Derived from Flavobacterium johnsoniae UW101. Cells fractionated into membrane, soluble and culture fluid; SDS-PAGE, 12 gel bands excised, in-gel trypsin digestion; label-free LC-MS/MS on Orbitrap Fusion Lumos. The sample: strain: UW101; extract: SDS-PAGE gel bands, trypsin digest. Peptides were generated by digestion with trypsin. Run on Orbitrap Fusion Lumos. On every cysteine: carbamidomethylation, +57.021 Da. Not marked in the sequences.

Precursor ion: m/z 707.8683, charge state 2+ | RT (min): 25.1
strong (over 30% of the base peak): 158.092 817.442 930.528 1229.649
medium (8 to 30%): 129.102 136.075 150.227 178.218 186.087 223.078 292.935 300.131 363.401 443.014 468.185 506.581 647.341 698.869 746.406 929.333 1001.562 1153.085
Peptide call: NAGGNAIAVQADVSK - 0.99
Modified residues: none
Formula: C58H99N19O22
Monoisotopic mass: 1413.7212 Da
Precursor error: +0.6 ppm
Explained intensity: 70%
Cleavages seen: 7 of 14
Species: Flavobacterium johnsoniae
Neutral mass: 1413.722 Da
Peak labels: 647.341 (y6), 746.406 (y7), 817.442 (y8), 930.528 (y9), 1001.562 (y10), 1229.649 (y13), 186.087 (b2), 300.131 (b4), 129.102 (y1-H2O), 468.185 (b6-NH3), 158.092 (a2), 698.869 (precursor-H2O 2+)